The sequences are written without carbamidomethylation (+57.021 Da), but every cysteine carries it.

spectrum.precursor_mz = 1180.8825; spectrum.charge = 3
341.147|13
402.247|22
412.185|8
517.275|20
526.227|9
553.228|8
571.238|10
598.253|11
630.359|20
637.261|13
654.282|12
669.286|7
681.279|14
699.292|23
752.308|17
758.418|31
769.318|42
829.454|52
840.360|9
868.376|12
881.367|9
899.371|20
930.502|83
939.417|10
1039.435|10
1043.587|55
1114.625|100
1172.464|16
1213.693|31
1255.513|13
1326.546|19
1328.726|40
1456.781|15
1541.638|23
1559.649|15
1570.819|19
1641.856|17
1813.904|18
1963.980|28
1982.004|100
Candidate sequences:
#1 TPDDAAQAESADTAGSAPAGDANQDVALTAQLDQVR (99%)
Calculated mass: 3539.6248 Da | Precursor mass error: +0.2 ppm | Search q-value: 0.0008 | Protein's organism: Streptomyces rimosus | Observed mass: 3539.626 Da | Residues whose order the peaks leave open: T1-A6, A8-E9, S10-D12, T13-A17, P18-A19, G20-D21, Q34-R36
Identified fragments:
341.147|13 <int(PAGD)>
402.247|22 <y3>
412.185|8 <int(PAGDA)>
517.275|20 <y4>
526.227|9 <int(PAGDAN)>
553.228|8 <b6-H2O>
571.238|10 <b6>
598.253|11 <int(PDDAAQ)>
630.359|20 <y5>
637.261|13 <?>
654.282|12 <?>
669.286|7 <?>
681.279|14 <b7-H2O>
699.292|23 <b7>
752.308|17 <?>
758.418|31 <y6>
769.318|42 <?>
829.454|52 <y7>
840.360|9 <?>
868.376|12 <?>
881.367|9 <b9-H2O>
899.371|20 <b9>
930.502|83 <y8>
939.417|10 <?>
1039.435|10 <b11-H2O>
1043.587|55 <y9>
1114.625|100 <y10>
1172.464|16 <b12>
1213.693|31 <y11>
1255.513|13 <b13-H2O>
1326.546|19 <b14-H2O>
1328.726|40 <y12>
1456.781|15 <y13>
1541.638|23 <b17-H2O>
1559.649|15 <b17>
1570.819|19 <y14>
1641.856|17 <y15>
1813.904|18 <y17>
1963.980|28 <y19-H2O>
1982.004|100 <y19>

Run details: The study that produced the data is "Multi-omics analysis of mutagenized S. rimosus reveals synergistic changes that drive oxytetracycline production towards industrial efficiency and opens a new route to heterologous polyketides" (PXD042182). Taxonomy: Streptomyces rimosus subsp. rimosus. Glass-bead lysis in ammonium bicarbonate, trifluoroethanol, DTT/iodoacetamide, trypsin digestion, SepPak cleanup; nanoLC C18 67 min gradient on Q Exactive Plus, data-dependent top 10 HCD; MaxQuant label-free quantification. Experimental condition: material: cells. The digesting enzyme was trypsin. Note that fragments of known charge are reported as if singly charged.